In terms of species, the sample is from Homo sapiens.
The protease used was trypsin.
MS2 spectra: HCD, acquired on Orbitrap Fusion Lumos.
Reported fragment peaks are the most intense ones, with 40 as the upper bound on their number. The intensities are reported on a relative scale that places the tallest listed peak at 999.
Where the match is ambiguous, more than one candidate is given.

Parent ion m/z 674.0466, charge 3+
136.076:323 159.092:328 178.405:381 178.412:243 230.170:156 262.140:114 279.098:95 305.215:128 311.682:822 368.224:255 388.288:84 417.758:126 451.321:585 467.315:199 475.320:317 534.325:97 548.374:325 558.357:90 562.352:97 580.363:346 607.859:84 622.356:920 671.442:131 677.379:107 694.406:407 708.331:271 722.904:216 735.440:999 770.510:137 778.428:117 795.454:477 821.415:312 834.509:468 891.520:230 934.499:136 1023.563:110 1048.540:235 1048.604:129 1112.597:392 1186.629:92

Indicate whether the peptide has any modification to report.
Yes, specifically a TMTpro tag on the N-terminus, oxidation on M3 and a TMTpro tag on K12.

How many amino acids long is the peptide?
Number of residues: 12.

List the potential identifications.
[+304.2071]-GIM[+15.9949]LVYDITNEK[+304.2071]
Probability: 99%

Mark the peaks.
136.076 Y immonium; 279.098 internal YD; 305.215 whole tag; 451.321 y1; 475.320 b2; 558.357 b3-CH4SO; 562.352 y2-H2O; 580.363 y2; 622.356 b3; 671.442 b4-CH4SO; 677.379 y3-NH3; 694.406 y3; 735.440 b4; 770.510 b5-CH4SO; 778.428 y4-NH3; 795.454 y4; 834.509 b5; 1023.563 y6; 1048.604 b7-CH4SO; 1112.597 b7; 1186.629 y7

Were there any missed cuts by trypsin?
It has none.

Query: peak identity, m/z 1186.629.
Assignment for m/z 1186.629: y7, i.e. the last 7 residues (YDITNEK), charge 1+.